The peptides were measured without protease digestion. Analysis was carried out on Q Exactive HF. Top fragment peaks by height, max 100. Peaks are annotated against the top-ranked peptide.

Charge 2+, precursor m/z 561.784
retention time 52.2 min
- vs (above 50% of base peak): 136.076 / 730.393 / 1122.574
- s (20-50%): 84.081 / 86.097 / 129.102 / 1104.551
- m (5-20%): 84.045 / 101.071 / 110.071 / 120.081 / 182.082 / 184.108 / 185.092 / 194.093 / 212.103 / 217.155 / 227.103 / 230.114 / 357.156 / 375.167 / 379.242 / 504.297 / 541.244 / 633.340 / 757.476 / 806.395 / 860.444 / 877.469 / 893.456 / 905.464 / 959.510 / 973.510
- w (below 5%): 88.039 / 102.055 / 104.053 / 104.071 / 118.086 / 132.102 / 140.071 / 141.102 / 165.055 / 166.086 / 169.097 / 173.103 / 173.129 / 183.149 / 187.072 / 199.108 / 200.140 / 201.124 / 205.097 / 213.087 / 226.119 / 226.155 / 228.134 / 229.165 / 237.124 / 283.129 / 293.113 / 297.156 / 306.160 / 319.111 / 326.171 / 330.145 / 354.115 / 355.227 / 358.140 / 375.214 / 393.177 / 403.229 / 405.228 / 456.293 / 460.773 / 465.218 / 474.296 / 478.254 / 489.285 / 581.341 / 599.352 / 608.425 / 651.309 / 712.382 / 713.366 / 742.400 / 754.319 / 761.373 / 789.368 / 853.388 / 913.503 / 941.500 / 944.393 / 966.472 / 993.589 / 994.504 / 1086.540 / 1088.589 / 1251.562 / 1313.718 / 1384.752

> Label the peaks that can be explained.
306.160 y2
405.228 y3
504.297 y4
633.340 y5
730.393 y6
893.456 y7
994.504 y8
230.114 b2
393.177 b3
973.510 b8
712.382 y6-H2O
713.366 y6-NH3
212.103 b2-H2O
213.087 b2-NH3
375.167 b3-H2O
478.254 b8-H2O++
101.071 a1
326.171 int. PEV
581.341 int. PEVVR
84.045 imm E-H2O
102.055 imm E
104.053 imm M
136.076 imm Y

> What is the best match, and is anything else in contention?
- QTYPEVVRM	0.99

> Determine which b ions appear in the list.
b2, b3 and b8.